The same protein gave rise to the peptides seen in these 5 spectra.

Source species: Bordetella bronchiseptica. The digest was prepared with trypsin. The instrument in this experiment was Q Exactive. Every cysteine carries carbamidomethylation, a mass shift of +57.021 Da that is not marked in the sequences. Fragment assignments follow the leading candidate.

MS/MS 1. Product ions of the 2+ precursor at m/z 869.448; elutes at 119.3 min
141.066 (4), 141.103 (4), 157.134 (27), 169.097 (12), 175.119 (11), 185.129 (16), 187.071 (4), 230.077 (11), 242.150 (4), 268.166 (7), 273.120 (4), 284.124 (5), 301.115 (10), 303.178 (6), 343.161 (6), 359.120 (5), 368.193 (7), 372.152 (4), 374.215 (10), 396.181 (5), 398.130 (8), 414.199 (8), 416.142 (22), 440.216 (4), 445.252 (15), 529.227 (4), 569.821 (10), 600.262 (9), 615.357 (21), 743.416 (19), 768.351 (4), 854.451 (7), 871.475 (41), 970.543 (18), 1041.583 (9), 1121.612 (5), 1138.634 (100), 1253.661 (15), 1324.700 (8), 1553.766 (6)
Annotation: 175.119 y1, 303.178 y2, 374.215 y3, 445.252 y4, 615.357 y6, 743.416 y7, 871.475 y8, 970.543 y9, 1041.583 y10, 1138.634 y11, 569.821 y11^2, 1253.661 y12, 1324.700 y13, 1553.766 y16, 185.129 b2, 242.150 b3, 414.199 b5, 600.262 b7, 768.351 b9, 854.451 y8-NH3, 1121.612 y11-NH3, 157.134 a2, 141.103 internal-PA-CO, 169.097 internal-PA, 187.071 internal-DA, 230.077 internal-GGD, 268.166 internal-PAV, 284.124 internal-ADP, 301.115 internal-GGDA, 343.161 internal-LGGD, 359.120 internal-GDAD
Best hit: ALGGDADPAVQQGLAAQR (confidence 99%)

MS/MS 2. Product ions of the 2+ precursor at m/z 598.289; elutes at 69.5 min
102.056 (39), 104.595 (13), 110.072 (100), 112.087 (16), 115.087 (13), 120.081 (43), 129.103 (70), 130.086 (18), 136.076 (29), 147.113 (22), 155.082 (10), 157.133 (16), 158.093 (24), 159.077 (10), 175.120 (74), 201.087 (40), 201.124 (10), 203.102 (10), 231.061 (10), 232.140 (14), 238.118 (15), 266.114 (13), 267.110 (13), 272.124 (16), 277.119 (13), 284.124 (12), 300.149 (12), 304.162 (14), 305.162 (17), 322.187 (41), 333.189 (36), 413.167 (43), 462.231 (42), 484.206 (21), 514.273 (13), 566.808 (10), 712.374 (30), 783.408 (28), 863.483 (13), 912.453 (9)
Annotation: 175.120 y1, 232.140 y2, 333.189 y3, 462.231 y4, 300.149 y5^2, 712.374 y6, 783.408 y7, 912.453 y8, 284.124 b3, 413.167 b4, 484.206 b5, 158.093 y1-NH3, 266.114 b3-H2O, 159.077 internal-TG, 201.087 internal-AE, 267.110 internal-HE, 272.124 internal-AEA, 322.187 internal-ALH, 102.056 imm. E, 110.072 imm. H, 112.087 imm. R-NH3
Best hit: (pyro)-QTAEALHETGR (confidence 99%)

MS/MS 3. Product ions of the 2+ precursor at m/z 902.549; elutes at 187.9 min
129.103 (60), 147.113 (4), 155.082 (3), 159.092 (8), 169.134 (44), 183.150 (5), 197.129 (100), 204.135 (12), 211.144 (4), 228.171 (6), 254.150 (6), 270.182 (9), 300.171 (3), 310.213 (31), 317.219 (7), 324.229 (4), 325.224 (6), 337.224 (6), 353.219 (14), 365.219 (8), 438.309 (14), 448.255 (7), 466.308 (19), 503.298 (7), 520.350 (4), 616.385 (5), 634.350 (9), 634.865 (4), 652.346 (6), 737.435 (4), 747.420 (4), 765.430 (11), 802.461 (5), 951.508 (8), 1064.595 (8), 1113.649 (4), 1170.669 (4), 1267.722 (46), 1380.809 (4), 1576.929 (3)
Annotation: 147.113 y1, 204.135 y2, 317.219 y3, 503.298 y4, 616.385 y5, 802.461 y6, 1113.649 y9, 1170.669 y10, 1267.722 y11, 1380.809 y12, 1576.929 y14, 228.171 b2, 325.224 b3, 129.103 y1-H2O, 211.144 b2-NH3, 520.350 b5-NH3, 310.213 internal-PVI, 365.219 internal-IPGP, 438.309 internal-KPVI, 652.346 internal-PGPLTW, 159.092 imm. W
Best hit: VKPVIPGPLTWLWLGK (confidence 99%)

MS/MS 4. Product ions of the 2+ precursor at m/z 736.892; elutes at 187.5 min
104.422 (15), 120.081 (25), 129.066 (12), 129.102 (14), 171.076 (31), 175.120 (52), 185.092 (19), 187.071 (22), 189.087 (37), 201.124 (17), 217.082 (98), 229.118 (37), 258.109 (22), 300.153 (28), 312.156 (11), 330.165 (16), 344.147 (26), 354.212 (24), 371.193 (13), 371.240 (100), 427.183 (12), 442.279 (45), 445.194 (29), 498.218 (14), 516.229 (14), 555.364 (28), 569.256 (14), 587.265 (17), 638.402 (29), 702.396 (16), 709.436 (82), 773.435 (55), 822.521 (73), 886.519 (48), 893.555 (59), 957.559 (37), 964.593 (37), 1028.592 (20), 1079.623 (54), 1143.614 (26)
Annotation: 175.120 y1, 371.240 y3, 442.279 y4, 555.364 y5, 702.396 y6, 773.435 y7, 886.519 y8, 957.559 y9, 1028.592 y10, 1143.614 y11, 217.082 b2, 330.165 b3, 445.194 b4, 516.229 b5, 587.265 b6, 354.212 y3-NH3, 638.402 y6-CH4SO, 709.436 y7-CH4SO, 822.521 y8-CH4SO, 893.555 y9-CH4SO, 964.593 y10-CH4SO, 1079.623 y11-CH4SO, 312.156 b3-H2O, 427.183 b4-H2O, 498.218 b5-H2O, 569.256 b6-H2O, 189.087 a2, 187.071 internal-DA, 201.124 internal-DL-CO, 229.118 internal-DL, 258.109 internal-DAA, 300.153 internal-LDA, 344.147 internal-DLD, 371.193 internal-LDAA
Best hit: TDLDAALAM(ox)LAPVR (confidence 99%)

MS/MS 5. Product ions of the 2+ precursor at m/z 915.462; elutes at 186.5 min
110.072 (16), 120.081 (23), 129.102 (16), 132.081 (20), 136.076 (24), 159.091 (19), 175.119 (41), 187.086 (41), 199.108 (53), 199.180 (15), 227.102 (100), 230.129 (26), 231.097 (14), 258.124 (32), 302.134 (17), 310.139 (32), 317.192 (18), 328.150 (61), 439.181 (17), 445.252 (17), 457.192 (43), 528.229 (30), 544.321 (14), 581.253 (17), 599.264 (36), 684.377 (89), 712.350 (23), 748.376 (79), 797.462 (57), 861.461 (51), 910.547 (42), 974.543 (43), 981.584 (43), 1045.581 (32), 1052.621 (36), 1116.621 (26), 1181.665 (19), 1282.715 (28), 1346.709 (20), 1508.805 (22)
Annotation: 175.119 y1, 317.192 y3, 445.252 y4, 544.321 y5, 748.376 y7, 861.461 y8, 974.543 y9, 1045.581 y10, 1116.621 y11, 1346.709 y13, 258.124 b2, 684.377 y7-CH4SO, 797.462 y8-CH4SO, 910.547 y9-CH4SO, 981.584 y10-CH4SO, 1052.621 y11-CH4SO, 1181.665 y12-CH4SO, 1282.715 y13-CH4SO, 1508.805 y15-CH4SO, 230.129 a2, 302.134 internal-TEA, 310.139 internal-PET-H2O, 328.150 internal-PET, 457.192 internal-PETE, 528.229 internal-PETEA, 599.264 internal-PETEAA, 159.091 imm. W
Best hit: AWPETEAALIGM(ox)VQAAR (confidence 99%)

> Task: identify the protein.
5-methyltetrahydropteroyltriglutamate--homocysteine methyltransferase (metE, Q7WKM7).

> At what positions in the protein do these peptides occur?
QTAEALHETGR (30-40), VKPVIPGPLTWLWLGK (157-172), TDLDAALAMLAPVR (305-318), ALGGDADPAVQQGLAAQR (370-387), AWPETEAALIGMVQAAR (743-759).

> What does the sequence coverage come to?
Coverage: 76 of 764 residues, 10%.